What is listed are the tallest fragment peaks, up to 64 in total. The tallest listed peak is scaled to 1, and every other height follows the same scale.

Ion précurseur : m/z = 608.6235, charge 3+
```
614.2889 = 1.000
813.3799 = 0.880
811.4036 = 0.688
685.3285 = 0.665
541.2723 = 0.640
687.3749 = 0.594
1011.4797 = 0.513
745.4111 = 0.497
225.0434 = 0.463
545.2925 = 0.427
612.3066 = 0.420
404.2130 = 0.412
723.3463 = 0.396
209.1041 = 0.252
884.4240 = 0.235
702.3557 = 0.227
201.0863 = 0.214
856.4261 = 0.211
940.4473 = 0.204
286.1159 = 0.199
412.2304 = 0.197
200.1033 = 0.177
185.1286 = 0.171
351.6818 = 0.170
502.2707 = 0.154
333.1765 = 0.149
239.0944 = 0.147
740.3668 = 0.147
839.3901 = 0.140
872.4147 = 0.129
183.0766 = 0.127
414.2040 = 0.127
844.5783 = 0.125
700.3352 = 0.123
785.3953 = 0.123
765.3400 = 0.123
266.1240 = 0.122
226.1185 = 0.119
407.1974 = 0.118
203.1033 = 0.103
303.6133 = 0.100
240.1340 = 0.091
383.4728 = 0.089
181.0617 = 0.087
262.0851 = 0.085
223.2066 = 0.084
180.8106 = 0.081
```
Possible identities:
1. AEARADAQAEAQAHAGEK, probability 0.99
Modifications: none; Elemental formula: C73H118N26O29; Calculated mass: 1822.8558 Da; Explained intensity: 61%; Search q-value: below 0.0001; Species: Leishmania mexicana; Neutral mass: 1822.849 Da; Residues the ladder does not order: A1-E2, A3-D6, G16-E17
Peaks accounted for:
b2-H2O+ 183.0766
int. AQ 200.1033
b2+ 201.0863
int. AH 209.1041
int. HAG 266.1240
y3+ 333.1765
y4+ 404.2130
b8++ 407.1974
y5+ 541.2723
y6+ 612.3066
b6+ 614.2889
b7+ 685.3285
y7-NH3+ 723.3463
y7+ 740.3668
y8+ 811.4036
b8+ 813.3799
b17++ 839.3901
a9+ 856.4261
b9+ 884.4240
y9+ 940.4473
y10+ 1011.4797

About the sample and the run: Sample source (organism): Leishmania mexicana MHOM/GT/2001/U1103. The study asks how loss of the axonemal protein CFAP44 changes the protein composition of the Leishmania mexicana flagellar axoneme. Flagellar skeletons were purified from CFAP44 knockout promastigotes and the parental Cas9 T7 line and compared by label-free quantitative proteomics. The sample: strain: MHOM/GT/2001/U1103 Cas9 T7; material: flagellar skeletons (axonemes) of promastigotes; genotype: parental (Cas9 T7); extract: detergent- and salt-insoluble flagellar skeleton fraction. The digest was prepared with trypsin. The instrument was Q Exactive, and the fragmentation method was HCD.